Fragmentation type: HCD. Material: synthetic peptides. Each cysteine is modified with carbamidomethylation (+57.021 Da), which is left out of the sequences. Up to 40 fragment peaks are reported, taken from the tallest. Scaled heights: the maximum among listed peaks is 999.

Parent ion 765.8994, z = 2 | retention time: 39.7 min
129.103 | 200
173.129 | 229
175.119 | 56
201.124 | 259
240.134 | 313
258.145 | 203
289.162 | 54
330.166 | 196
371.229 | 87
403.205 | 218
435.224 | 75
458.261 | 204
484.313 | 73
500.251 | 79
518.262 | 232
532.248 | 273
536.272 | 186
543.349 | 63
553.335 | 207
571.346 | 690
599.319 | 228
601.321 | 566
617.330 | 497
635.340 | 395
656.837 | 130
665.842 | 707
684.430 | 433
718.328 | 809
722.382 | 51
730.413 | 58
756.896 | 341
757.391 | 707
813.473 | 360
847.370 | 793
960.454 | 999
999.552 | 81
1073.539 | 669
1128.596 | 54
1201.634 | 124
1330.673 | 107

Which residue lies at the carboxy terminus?
R (arginine).

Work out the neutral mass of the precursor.
1529.784 Da [(m/z − 1.00728) × 2].

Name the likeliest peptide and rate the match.
1. SIEKLLEWENNR (99%)

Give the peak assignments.
173.129 a2 | 175.119 y1 | 201.124 b2 | 240.134 int. EK-H2O | 258.145 int. EK | 289.162 y2 | 330.166 b3 | 371.229 int. IEK | 403.205 y3 | 458.261 b4 | 484.313 int. IEKL | 532.248 y4 | 543.349 a5 | 553.335 b5-H2O | 571.346 b5 | 601.321 y9++ | 656.837 y10-H2O++ | 665.842 y10++ | 684.430 b6 | 718.328 y5 | 722.382 y11++ | 756.896 p-H2O++ | 757.391 p-NH3++ | 813.473 b7 | 847.370 y6 | 960.454 y7 | 999.552 b8 | 1073.539 y8 | 1128.596 b9 | 1201.634 y9 | 1330.673 y10

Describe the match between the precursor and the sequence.
Since the calculated m/z is 765.8992, the error works out to +0.3 ppm.

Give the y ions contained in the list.
y1, y2, y3, y4, y5, y6, y7, y8, y9, y10 and y11.

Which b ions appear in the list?
b2, b3, b4, b5, b6, b7, b8 and b9.

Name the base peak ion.
The peak at m/z 960.454 comes from y7, that is, the last 7 residues (LEWENNR), charge 1+.